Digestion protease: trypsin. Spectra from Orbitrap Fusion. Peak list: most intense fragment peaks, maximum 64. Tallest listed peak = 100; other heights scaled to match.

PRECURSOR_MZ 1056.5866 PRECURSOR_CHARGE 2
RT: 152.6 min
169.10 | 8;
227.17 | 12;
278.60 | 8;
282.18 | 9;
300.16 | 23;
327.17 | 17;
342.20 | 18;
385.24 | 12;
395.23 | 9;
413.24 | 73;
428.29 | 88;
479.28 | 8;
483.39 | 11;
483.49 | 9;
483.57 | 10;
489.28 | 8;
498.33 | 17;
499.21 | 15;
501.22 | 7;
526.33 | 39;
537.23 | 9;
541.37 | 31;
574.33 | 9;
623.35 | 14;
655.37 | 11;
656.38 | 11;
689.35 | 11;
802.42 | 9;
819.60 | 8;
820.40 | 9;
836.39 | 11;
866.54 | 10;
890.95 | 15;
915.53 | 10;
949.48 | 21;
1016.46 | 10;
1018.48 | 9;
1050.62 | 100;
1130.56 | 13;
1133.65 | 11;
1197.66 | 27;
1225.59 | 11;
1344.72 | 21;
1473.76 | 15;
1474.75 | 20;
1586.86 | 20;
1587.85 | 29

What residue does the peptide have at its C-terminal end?
K (lysine).

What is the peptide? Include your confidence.
LLDAIIEFM[Oxidation]PSPLDIPAIK 0.99

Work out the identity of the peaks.
m/z 169.10: internal PA
m/z 227.17: b2
m/z 282.18: internal IPA
m/z 300.16: internal LDA
m/z 342.20: b3
m/z 385.24: a4
m/z 395.23: b4-H2O
m/z 413.24: b4
m/z 428.29: y4
m/z 498.33: a5
m/z 526.33: b5
m/z 537.23: internal IEFM[Oxidation]
m/z 541.37: y5
m/z 866.54: y8
m/z 915.53: b8
m/z 1050.62: y10
m/z 1197.66: y11
m/z 1344.72: y12
m/z 1473.76: y13
m/z 1586.86: y14
m/z 1587.85: y14 M+1

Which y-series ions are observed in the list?
y4, y5, y8, y10, y11, y12, y13 and y14.

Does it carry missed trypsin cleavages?
None.